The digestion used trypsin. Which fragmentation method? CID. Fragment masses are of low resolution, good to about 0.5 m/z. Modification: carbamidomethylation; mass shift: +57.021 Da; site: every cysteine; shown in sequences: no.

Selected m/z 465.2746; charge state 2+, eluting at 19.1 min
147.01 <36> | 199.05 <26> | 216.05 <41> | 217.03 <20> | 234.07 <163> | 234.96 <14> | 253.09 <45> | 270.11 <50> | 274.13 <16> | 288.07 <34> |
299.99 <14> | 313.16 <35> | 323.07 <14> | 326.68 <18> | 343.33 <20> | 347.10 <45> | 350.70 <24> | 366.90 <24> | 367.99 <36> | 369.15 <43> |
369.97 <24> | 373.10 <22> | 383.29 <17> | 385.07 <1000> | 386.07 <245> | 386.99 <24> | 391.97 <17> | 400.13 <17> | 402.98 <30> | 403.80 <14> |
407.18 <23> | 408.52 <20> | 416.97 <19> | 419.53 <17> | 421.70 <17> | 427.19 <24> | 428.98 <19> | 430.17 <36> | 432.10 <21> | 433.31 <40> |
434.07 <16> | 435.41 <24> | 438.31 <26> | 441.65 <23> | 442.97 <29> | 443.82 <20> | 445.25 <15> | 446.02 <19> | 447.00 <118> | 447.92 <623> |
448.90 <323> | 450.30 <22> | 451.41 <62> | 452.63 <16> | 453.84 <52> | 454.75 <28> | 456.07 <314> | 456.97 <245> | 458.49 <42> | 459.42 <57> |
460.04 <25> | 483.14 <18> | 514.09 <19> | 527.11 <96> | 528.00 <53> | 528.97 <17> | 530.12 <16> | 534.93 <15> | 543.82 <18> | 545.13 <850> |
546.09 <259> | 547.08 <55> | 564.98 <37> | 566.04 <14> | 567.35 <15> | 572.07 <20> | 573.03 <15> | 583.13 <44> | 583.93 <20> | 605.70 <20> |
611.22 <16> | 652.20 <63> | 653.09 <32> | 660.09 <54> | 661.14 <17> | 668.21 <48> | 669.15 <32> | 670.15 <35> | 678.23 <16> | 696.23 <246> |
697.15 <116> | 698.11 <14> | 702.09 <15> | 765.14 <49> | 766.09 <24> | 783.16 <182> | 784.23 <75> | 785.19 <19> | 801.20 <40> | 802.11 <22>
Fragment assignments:
b3	385.07
y5	545.13
y4	447.92
precursor-H2O++	456.07
y5 13C	546.09
b6	696.23
b3 13C	386.07
b7	783.16
y2	234.07
b6 13C	697.15
y5-H2O	527.11
b7 13C	784.23
b2	270.11
b2-NH3	253.09
y3	347.10
b5	583.13
y4-H2O	430.17
y1	147.01
b3-NH3	367.99
Call: IRDPTLSK
Confidence in the match: 0.99
Chemical formula: C40H72N12O13
Monoisotopic mass: 928.5342 Da
Mass error: +0.5 ppm
Matched intensity: 62%
Cleavages seen: 6 of 7
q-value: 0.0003
Observed mass: 928.535 Da